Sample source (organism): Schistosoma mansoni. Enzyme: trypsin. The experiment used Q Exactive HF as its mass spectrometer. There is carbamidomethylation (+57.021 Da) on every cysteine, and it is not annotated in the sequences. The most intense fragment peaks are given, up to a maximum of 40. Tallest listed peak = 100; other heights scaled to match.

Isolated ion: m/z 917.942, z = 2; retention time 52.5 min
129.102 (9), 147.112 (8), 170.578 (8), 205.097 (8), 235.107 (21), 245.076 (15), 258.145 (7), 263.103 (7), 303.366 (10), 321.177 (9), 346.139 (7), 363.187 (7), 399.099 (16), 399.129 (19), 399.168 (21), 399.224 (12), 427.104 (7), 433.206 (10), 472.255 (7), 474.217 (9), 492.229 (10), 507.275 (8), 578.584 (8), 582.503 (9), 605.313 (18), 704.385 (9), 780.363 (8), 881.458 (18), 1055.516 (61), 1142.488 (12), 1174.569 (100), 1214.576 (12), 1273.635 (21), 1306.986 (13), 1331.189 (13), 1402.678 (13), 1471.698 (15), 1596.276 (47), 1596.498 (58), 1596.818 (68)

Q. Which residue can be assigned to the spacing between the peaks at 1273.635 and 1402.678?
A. The two peaks differ by 129.043; this matches glutamate (E), residue mass 129.043.

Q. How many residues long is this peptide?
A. Length: 17 residues.

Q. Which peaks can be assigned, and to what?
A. 147.112 -> y_1 +K; 363.187 -> y_3 +SE; 492.229 -> y_4 +E; 605.313 -> y_5 +I; 704.385 -> y_6 +V; 1174.569 -> y_11; 1273.635 -> y_12 +V; 1402.678 -> y_13 +E; 205.097 -> b_2 +FG; 433.206 -> b_4 +LD; 129.102 -> y_1-H2O; 258.145 -> y_2-H2O; 474.217 -> y_4-H2O

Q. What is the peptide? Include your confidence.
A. FGLDEVGGNNQVIESEK
Chance of being right: 99%
Competing matches: none found

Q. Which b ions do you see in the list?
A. b2 and b4.

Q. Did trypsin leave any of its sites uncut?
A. None.

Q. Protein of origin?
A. SWI/SNF complex-related (A0A3Q0KQ42), residues 919 to 935.